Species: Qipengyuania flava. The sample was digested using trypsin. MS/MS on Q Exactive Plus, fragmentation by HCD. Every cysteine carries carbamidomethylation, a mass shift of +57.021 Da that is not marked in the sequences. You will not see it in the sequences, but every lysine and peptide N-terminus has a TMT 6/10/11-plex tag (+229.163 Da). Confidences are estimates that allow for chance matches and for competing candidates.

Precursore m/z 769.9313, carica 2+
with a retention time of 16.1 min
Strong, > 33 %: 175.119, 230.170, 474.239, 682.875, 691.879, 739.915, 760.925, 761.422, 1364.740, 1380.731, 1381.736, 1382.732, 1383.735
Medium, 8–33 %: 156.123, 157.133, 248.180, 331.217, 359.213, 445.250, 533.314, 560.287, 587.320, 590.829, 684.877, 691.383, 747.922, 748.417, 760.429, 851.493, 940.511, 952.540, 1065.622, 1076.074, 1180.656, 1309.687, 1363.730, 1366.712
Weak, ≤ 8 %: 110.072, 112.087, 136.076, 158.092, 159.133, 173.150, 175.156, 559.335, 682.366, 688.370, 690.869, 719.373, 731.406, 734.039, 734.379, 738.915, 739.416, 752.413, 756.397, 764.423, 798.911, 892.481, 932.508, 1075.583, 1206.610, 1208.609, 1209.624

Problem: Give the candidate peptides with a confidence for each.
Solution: EDITGFKDR (very high)

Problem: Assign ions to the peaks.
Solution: {"112.087": "imm R-NH3", "158.092": "y1-NH3", "175.119": "y1", "230.170": "cleaved tag", "331.217": "a1", "359.213": "b1", "474.239": "b2", "533.314": "y7(2+)", "587.320": "b3", "590.829": "y8(2+)", "682.875": "b8(2+)", "688.370": "b4", "760.925": "parent-H2O(2+)", "761.422": "parent-NH3(2+)", "851.493": "y5", "952.540": "y6", "1065.622": "y7", "1180.656": "y8", "1364.740": "b8"}